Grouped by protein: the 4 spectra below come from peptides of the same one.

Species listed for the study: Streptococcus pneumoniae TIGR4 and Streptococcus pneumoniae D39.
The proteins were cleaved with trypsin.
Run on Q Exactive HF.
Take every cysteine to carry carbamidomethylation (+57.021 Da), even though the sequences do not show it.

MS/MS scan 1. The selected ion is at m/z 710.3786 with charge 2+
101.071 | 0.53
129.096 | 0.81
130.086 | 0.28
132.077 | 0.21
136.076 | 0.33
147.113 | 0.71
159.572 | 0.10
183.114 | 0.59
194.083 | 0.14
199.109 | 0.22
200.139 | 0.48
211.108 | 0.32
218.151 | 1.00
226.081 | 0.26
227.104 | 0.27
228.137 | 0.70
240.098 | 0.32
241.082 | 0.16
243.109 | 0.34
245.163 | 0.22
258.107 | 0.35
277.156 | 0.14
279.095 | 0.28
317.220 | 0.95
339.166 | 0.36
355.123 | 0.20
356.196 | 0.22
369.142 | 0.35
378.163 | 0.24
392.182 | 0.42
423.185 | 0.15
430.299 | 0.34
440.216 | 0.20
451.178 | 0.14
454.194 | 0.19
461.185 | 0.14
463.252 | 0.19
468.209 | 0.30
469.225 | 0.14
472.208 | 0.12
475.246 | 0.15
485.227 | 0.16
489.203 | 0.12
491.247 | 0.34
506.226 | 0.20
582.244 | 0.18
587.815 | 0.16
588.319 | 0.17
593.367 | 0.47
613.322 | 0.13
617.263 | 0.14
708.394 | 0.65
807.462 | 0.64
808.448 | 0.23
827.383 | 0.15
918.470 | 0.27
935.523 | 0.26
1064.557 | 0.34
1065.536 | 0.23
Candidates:
#1 LNQEQVDYIVAK (very high, 99%)
Labelled peaks: 147.113 -> y1; 218.151 -> y2; 317.220 -> y3; 430.299 -> y4; 593.367 -> y5; 708.394 -> y6; 807.462 -> y7; 935.523 -> y8; 1064.557 -> y9; 228.137 -> b2; 356.196 -> b3; 827.383 -> b7; 130.086 -> y1-NH3; 587.815 -> y10-H2O 2+; 211.108 -> b2-NH3; 339.166 -> b3-NH3; 468.209 -> b4-NH3; 200.139 -> a2; 240.098 -> int QE-H2O; 243.109 -> int NQ; 258.107 -> int QE; 277.156 -> int YI; 392.182 -> int DYI; 472.208 -> int EQVD; 506.226 -> int QVDY; 101.071 -> Imm-Q; 136.076 -> Imm-Y; 588.319 -> y10-H2O 2+ isotope

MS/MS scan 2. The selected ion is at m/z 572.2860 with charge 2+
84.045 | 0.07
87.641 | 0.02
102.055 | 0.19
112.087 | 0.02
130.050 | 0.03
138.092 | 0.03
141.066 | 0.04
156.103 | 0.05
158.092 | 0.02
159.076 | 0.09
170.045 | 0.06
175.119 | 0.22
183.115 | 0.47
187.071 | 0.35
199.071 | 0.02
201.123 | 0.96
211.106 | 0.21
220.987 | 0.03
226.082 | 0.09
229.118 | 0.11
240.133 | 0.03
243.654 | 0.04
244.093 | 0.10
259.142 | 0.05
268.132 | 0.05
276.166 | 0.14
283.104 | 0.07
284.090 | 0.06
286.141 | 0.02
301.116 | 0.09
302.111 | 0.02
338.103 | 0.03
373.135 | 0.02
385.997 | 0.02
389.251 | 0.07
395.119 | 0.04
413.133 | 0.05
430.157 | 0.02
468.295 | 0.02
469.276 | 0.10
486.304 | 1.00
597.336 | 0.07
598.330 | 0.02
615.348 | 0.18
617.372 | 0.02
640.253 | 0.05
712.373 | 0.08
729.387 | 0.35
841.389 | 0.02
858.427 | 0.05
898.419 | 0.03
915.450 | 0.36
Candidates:
#1 EVGENEPLTR (very high, 99%)
Labelled peaks: 175.119 -> y1; 276.166 -> y2; 389.251 -> y3; 486.304 -> y4; 615.348 -> y5; 729.387 -> y6; 858.427 -> y7; 915.450 -> y8; 229.118 -> b2; 286.141 -> b3; 158.092 -> y1-NH3; 259.142 -> y2-NH3; 468.295 -> y4-H2O; 469.276 -> y4-NH3; 597.336 -> y5-H2O; 598.330 -> y5-NH3; 712.373 -> y6-NH3; 898.419 -> y8-NH3; 211.106 -> b2-H2O; 268.132 -> b3-H2O; 640.253 -> b6-H2O; 102.055 -> a1; 201.123 -> a2; 159.076 -> int GE-CO; 187.071 -> int GE; 226.082 -> int EN-H2O; 244.093 -> int EN; 283.104 -> int GEN-H2O; 301.116 -> int GEN; 373.135 -> int ENE; 430.157 -> int GENE; 84.045 -> Imm-E-H2O; 112.087 -> Imm-R-NH3

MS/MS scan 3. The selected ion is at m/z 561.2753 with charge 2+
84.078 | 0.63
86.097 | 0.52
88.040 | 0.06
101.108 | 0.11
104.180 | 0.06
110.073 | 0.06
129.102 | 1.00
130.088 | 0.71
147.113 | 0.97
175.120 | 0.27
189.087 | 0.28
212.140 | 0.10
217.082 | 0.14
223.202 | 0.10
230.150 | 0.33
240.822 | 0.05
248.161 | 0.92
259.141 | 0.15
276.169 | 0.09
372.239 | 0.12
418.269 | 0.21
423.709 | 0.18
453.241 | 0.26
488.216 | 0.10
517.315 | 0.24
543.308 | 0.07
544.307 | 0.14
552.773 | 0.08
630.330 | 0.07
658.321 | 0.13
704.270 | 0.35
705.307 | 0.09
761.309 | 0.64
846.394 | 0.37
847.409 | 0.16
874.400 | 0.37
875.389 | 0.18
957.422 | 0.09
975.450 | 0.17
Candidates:
#1 SESREDGITK (very high, 99%)
Labelled peaks: 147.113 -> y1; 248.161 -> y2; 418.269 -> y4; 453.241 -> y8 2+; 217.082 -> b2; 761.309 -> b7; 874.400 -> b8; 975.450 -> b9; 488.216 -> b9 2+; 129.102 -> y1-H2O; 130.088 -> y1-NH3; 230.150 -> y2-H2O; 957.422 -> b9-H2O; 189.087 -> a2; 846.394 -> a8; 552.773 -> p-NH3 2+; 86.097 -> Imm-L/I; 88.040 -> Imm-D; 101.108 -> Imm-K

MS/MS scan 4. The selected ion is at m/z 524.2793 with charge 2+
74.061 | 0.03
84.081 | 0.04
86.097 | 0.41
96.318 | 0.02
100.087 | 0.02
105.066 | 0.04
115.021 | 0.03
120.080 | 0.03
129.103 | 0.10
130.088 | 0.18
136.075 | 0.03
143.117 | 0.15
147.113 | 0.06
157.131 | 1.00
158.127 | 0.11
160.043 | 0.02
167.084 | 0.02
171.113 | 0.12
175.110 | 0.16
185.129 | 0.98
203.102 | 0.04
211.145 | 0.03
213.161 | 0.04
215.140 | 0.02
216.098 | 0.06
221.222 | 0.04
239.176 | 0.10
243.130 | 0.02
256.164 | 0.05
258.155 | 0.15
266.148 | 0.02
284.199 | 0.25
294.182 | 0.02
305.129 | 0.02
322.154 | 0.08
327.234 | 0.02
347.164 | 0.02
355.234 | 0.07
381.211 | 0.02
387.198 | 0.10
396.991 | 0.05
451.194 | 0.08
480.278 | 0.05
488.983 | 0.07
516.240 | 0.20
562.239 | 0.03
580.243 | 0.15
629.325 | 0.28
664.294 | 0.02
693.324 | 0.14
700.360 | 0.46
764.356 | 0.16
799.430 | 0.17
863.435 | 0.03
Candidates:
#1 ALVALEEM[Oxidation]R (very high, 99%)
Labelled peaks: 322.154 -> y2; 451.194 -> y3; 580.243 -> y4; 693.324 -> y5; 347.164 -> y5 2+; 764.356 -> y6; 863.435 -> y7; 185.129 -> b2; 284.199 -> b3; 355.234 -> b4; 258.155 -> y2-CH4SO; 305.129 -> y2-NH3; 387.198 -> y3-CH4SO; 516.240 -> y4-CH4SO; 562.239 -> y4-H2O; 629.325 -> y5-CH4SO; 700.360 -> y6-CH4SO; 799.430 -> y7-CH4SO; 157.131 -> a2; 143.117 -> int VA-CO; 171.113 -> int VA; 213.161 -> int LV; 86.097 -> Imm-L/I

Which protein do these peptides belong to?
Aldehyde-alcohol dehydrogenase (adhE, A0A0H2ZM56, Streptococcus pneumoniae).

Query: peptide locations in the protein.
ALVALEEMR (27-35), LNQEQVDYIVAK (37-48), EVGENEPLTR (345-354), SESREDGITK (366-375).

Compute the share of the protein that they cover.
41 out of 883 residues (5%).